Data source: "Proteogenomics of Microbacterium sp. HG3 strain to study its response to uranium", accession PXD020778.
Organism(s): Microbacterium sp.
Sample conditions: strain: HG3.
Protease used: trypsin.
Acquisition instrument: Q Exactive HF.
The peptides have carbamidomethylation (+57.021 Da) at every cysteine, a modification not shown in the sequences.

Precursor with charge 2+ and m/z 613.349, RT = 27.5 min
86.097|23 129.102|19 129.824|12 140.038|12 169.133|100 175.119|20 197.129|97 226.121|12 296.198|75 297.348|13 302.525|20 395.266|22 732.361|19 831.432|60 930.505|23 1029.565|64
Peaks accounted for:
mz,ion
175.119,y1
732.361,y7
831.432,y8
930.505,y9
1029.565,y10
197.129,b2
296.198,b3
395.266,b4
169.133,a2
Proposed sequence: PVVVVATNEAAR (highly likely)
Mods: none; Chemical formula: C53H92N16O17; Calculated monoisotopic mass: 1224.6826 Da; Backbone bonds with an ion: 5 of 11; Measured neutral mass: 1224.683 Da